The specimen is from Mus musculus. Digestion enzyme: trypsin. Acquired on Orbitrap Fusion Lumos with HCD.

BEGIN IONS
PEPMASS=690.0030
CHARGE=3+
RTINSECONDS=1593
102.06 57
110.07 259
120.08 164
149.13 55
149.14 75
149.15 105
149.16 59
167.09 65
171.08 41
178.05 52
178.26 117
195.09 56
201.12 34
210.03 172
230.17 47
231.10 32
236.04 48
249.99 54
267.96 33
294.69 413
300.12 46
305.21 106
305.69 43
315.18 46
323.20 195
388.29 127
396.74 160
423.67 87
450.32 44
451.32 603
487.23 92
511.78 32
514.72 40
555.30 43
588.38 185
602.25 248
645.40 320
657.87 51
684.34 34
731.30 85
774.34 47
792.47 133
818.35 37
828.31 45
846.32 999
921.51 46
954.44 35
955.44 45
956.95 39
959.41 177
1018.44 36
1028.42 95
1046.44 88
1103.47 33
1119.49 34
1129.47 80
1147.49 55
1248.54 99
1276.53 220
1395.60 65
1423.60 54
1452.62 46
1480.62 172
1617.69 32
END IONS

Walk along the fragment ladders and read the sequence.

The precursor, m/z 690.0030 with charge state 3+, has neutral mass 2066.987 Da.

y series, read from the C-terminus, starting from water plus a proton (19.018):
y1 451.32: +432.30 = K(+304.21)
y2 588.38: +137.06 = H
y3 645.40: +57.02 = G
y4 792.47: +147.07 = F
y5 921.51: +129.04 = E
Step from the last y ion to MH+: 1146.48 = residues left unassigned

Starting from a proton (1.007), the b series reads from the N-terminus:
b? 315.18: +314.17 = residues left unassigned
b? 487.23: +172.05 = maybe D + G; order not shown
b? 602.25: +115.02 = D
b? 731.30: +129.05 = E
b? 846.32: +115.02 = D
b? 959.41: +113.09 = L/I
b? 1046.44: +87.03 = S
b? 1147.49: +101.05 = T
b? 1276.53: +129.04 = E
b? 1423.60: +147.07 = F
b? 1480.62: +57.02 = G
b? 1617.69: +137.07 = H
(MH+ - H2O) less the final b ion: 432.29 = K(+304.21)

What the steps support is {314.17}{172.05}DEDLSTEFGHK[+304.2071]; they leave the rest open. I and L are not distinguished.

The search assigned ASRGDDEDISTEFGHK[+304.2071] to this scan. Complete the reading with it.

ASR weighs 314.170, for the gap of 314.17.
GD weighs 172.048, for the gap of 172.05.
Whole peptide: calculated 2066.983 Da, measured 2066.987.

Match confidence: 0.99
Peak identities:
* 451.32 = y1+
* 588.38 = y2+
* 294.69 = y2++
* 645.40 = y3+
* 323.20 = y3++
* 792.47 = y4+
* 396.74 = y4++
* 921.51 = y5+
* 511.78 = y6++
* 555.30 = y7++
* 315.18 = b3+
* 487.23 = b5+
* 602.25 = b6+
* 731.30 = b7+
* 846.32 = b8+
* 423.67 = b8++
* 959.41 = b9+
* 1046.44 = b10+
* 1147.49 = b11+
* 1276.53 = b12+
* 1423.60 = b13+
* 1480.62 = b14+
* 1617.69 = b15+
* 828.31 = b8-H2O+
* 1028.42 = b10-H2O+
* 514.72 = b10-H2O++
* 1129.47 = b11-H2O+
* 1018.44 = a10+
* 1119.49 = a11+
* 1248.54 = a12+
* 1395.60 = a13+
* 1452.62 = a14+
* 167.09 = internal-GH-CO
* 195.09 = internal-GH
* 201.12 = internal-IS
* 231.10 = internal-TE
* 102.06 = imm E
* 110.07 = imm H
* 120.08 = imm F
* 305.21 = tag ion